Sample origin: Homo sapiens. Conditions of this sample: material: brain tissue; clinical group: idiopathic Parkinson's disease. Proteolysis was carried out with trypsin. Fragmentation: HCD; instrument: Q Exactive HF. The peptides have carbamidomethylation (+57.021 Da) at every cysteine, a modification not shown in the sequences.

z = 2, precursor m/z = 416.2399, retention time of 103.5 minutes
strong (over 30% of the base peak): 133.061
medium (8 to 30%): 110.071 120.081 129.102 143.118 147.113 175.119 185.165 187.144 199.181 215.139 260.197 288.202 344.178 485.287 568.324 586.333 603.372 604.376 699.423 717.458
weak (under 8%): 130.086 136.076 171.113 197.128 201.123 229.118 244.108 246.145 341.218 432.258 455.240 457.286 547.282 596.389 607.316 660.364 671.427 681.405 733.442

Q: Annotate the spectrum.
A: 133.061 -> y1 | 246.145 -> y2 | 485.287 -> b4 | 586.333 -> b5 | 699.423 -> b6 | 229.118 -> y2-NH3 | 568.324 -> b5-H2O | 681.405 -> b6-H2O | 671.427 -> a6

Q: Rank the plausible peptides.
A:
#1 KGWLTIN (90%)

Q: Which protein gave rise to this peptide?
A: Dynamin-1 (DNM1, Q05193), residues 523 to 529.

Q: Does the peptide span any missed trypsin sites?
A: Yes; the enzyme missed 1, after K1.

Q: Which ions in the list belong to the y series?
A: y1 and y2.

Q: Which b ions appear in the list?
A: b4, b5 and b6.